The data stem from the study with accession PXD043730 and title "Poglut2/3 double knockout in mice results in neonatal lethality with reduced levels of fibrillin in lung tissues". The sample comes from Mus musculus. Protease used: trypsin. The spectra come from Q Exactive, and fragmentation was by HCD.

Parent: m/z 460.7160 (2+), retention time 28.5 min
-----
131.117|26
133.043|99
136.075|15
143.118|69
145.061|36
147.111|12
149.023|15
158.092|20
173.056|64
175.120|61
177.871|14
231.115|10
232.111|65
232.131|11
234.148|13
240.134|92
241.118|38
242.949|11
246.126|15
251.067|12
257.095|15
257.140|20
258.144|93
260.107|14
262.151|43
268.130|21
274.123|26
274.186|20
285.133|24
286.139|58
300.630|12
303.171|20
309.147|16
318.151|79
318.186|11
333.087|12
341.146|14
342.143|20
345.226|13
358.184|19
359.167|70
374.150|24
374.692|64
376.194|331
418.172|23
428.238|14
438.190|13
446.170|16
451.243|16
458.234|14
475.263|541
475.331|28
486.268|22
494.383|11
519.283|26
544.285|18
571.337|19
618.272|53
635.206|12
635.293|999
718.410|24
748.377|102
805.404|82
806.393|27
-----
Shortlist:
- N(deam)GLC(cam)VNSR (99%)
Modifications: deamidation on N1 and carbamidomethylation on C4 | Molecular formula: C35H61N13O14S | Monoisotopic mass: 919.4182 Da | Explained intensity: 80% | Backbone bonds with an ion: 7 of 7 | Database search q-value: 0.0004 | Protein's organism: Mus musculus | Observed mass: 919.417 Da
What each peak is: immonium C(cam) at 133.043; a2 at 145.061; y1-17 at 158.092; b2 at 173.056; y1 at 175.120; internal C(cam)V-28 at 232.111; internal LC(cam)-28 at 246.126; a3 at 258.144; internal C(cam)V at 260.107; y2 at 262.151; b3-18 at 268.130; internal LC(cam) at 274.123; b3 at 286.139; y5-18^2 at 309.147; y5^2 at 318.151; y3-18 at 358.184; y3-17 at 359.167; internal C(cam)VN at 374.150; y6^2 at 374.692; y3 at 376.194; b4 at 446.170; y4-17 at 458.234; y4 at 475.263; y5-17 at 618.272; y5 at 635.293; y6 at 748.377; y7 at 805.404